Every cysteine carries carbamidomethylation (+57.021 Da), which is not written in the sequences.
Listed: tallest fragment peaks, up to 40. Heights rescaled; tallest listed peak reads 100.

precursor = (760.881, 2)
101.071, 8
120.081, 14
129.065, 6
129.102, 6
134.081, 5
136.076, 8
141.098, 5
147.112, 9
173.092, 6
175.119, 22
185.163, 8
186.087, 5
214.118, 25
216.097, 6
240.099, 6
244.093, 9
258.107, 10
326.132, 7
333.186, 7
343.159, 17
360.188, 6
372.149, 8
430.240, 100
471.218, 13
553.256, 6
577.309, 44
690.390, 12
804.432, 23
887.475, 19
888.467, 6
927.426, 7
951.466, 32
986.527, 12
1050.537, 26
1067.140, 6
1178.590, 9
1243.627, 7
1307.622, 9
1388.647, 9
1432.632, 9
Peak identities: imm Q = 101.071, imm F = 120.081, y1 = 175.119, b2 = 214.118, int(NE-CO) = 216.097, int(EQ-H2O) = 240.099, int(NE) = 244.093, int(EQ) = 258.107, b3-NH3 = 326.132, y3 = 333.186, b3 = 343.159, int(NEQ) = 372.149, y4 = 430.240, b4 = 471.218, b5-NH3 = 553.256, y5 = 577.309, y6 = 690.390, y7 = 804.432, b8-NH3 = 927.426, y8 = 951.466, y9 = 1050.537, y10 = 1178.590, y11 = 1307.622
Sequence: VNEQVM[Oxidation]NLFPSAR - confident, 99%
Modifications: oxidation on M6
Theoretical neutral mass: 1519.7453 Da
Explained intensity: 76%
Bonds covered: 10 of 12
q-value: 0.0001
Measured neutral mass: 1519.747 Da
Residues the ladder does not order: V1-N2, S11-A12

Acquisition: The sample was taken from Marchantia polymorpha. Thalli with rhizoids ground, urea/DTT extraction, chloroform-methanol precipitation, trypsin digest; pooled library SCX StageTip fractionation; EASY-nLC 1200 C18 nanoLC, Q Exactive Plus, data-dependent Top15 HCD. The sample: run type: fraction series; material: thallus with rhizoids; pooled conditions: Tak-1, Tak-2, Mpfer-1, Mpmri-1; extract: strong cation exchange fractionation; fraction: SCX fraction 6. Enzyme used for proteolysis: trypsin. The instrument was Q Exactive Plus, and the fragmentation method was HCD.